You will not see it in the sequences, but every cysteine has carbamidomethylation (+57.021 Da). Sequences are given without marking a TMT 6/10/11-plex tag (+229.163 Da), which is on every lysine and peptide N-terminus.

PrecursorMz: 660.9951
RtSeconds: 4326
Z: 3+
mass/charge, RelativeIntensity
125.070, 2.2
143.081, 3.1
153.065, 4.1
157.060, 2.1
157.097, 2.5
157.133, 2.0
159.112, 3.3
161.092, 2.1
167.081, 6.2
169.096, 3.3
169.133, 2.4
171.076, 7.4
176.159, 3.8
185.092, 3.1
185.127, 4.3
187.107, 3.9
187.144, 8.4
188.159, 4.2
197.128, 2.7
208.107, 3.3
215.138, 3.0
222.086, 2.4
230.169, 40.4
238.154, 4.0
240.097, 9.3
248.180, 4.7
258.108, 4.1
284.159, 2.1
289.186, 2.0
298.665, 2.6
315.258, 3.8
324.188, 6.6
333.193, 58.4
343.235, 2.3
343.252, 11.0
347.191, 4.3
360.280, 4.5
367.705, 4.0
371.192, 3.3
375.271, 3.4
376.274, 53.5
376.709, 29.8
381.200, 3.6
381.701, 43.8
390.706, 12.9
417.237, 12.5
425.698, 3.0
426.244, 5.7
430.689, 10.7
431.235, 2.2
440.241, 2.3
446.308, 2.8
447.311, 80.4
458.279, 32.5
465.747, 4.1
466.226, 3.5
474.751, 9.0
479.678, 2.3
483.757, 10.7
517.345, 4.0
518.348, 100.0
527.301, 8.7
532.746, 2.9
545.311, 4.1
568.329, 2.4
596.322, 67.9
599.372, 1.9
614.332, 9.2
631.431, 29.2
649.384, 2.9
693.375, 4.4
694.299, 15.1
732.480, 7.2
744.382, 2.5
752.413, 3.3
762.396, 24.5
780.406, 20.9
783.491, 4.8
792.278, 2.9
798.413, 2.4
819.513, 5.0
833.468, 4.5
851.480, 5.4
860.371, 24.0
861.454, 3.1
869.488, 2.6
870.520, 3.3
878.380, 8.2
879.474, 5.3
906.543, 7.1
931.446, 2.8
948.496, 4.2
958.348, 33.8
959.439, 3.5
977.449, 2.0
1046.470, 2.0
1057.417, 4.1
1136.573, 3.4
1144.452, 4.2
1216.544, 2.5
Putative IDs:
- LDS(+79.97)S(+79.97)PSVSSTLAAK (prob. 0.55)
- LDSS(+79.97)PS(+79.97)VSSTLAAK (prob. 0.40)
The doubt is over which residue is modified.
Organism: Homo sapiens
Assignments for the first candidate: whole tag at 230.169 | internal PSV at 284.159 | a1+ at 315.258 | b1+ at 343.252 | internal PSVS at 371.192 | y1+ at 376.274 | y2+ at 447.311 | b2+ at 458.279 | y3+ at 518.348 | b3-H3PO4+ at 527.301 | y4+ at 631.431 | b4-H3PO4+ at 694.299 | y5+ at 732.480 | b4+ at 792.278 | y6+ at 819.513 | b6-H3PO4+ at 878.380 | y7+ at 906.543 | b6-H2O+ at 958.348 | b7-H3PO4+ at 977.449 | b7-H2O+ at 1057.417 | b8-H2O+ at 1144.452

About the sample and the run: organism=Homo sapiens. Sample details: material: biliary tract cancer cells; strain: KKU-213; time: 30 min; extract: Fe(III)-IMAC phosphopeptide enrichment. Digestion was done with trypsin. The experiment used Q Exactive as its mass spectrometer.